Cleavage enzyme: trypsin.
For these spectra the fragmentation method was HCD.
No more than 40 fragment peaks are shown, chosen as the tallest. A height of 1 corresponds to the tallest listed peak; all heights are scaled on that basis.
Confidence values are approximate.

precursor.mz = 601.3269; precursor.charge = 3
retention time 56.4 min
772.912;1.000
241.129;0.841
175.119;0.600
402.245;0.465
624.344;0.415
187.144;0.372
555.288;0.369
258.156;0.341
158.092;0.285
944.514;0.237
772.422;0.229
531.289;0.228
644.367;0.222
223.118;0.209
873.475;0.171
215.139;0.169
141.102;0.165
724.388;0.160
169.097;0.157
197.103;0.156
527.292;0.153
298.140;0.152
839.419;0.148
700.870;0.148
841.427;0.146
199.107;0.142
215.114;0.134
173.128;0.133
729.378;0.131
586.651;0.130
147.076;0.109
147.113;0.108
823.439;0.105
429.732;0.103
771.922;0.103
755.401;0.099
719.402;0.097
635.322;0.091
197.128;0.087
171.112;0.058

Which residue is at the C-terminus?
Residue: arginine (R).

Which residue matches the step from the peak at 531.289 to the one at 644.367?
The spacing comes out at 113.078. That corresponds to leucine or isoleucine (L/I), residue mass 113.084.

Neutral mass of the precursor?
1800.959 Da = 3 × (m/z − 1.00728).

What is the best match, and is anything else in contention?
TRPAEFRATQLEGLGR
How sure: 99%

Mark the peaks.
[(175.119, "y_1"), (402.245, "y_4"), (531.289, "y_5"), (644.367, "y_6"), (772.422, "y_7"), (873.475, "y_8"), (944.514, "y_9"), (624.344, "y_11 2+"), (724.388, "y_13 2+"), (772.912, "y_14 2+"), (258.156, "b_2"), (555.288, "b_5"), (429.732, "b_7 2+"), (700.870, "b_12 2+"), (729.378, "b_13 2+"), (158.092, "y_1-NH3"), (215.114, "y_2-NH3"), (755.401, "y_7-NH3"), (241.129, "b_2-NH3"), (841.427, "b_7-NH3"), (527.292, "a_5"), (141.102, "int PA-CO"), (169.097, "int PA"), (171.112, "int GL"), (298.140, "int PAE")]

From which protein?
aldehyde dehydrogenase [NAD(P)(+)] (ALDH3B1, A0A9L0R9X0), residues 129 to 144; the same sequence is also encoded elsewhere (other genes: 1).

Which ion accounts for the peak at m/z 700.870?
Assignment for m/z 700.870: b_12 2+, i.e. the first 12 residues (TRPAEFRATQLE), charge 2+.

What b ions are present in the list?
b2, b5, b7, b12 and b13.